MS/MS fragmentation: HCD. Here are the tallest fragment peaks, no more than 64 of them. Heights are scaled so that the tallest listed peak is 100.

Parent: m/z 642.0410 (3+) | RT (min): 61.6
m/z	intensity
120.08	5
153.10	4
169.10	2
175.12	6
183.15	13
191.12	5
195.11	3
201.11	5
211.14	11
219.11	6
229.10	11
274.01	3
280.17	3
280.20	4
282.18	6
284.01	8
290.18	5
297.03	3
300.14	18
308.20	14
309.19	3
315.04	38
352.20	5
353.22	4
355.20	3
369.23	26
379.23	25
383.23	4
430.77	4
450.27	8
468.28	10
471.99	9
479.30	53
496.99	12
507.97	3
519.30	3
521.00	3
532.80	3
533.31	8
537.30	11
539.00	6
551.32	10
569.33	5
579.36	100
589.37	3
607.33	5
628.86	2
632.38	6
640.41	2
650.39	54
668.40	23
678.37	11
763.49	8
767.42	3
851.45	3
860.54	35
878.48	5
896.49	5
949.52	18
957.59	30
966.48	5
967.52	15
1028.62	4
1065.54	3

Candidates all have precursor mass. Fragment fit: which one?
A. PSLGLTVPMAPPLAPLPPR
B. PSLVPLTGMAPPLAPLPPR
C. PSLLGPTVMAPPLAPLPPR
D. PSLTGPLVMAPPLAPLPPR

Answer: A

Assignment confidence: very strong
Annotated peaks:
mz,ion
579.36,y5
479.30,y9 2+
860.54,y8
957.59,y9
369.23,y3
379.23,int APPL
668.40,b7
300.14,int PMA
949.52,b10-H2O
967.52,b10
308.20,int PPL
183.15,int PL-CO
211.14,int PL
229.10,int PM
468.28,b5
551.32,b6-H2O
450.27,b5-H2O
763.49,y7
282.18,int PLA
175.12,y1
201.11,int PM-CO
878.48,b9-H2O
352.20,y3-NH3
569.33,b6
290.18,y5 2+
607.33,int PMAPPL
896.49,b9
1028.62,y10
430.77,y8 2+
280.17,b3-H2O
589.37,int PPLAPL
195.11,int PP
355.20,b4
628.86,y12 2+
169.10,int AP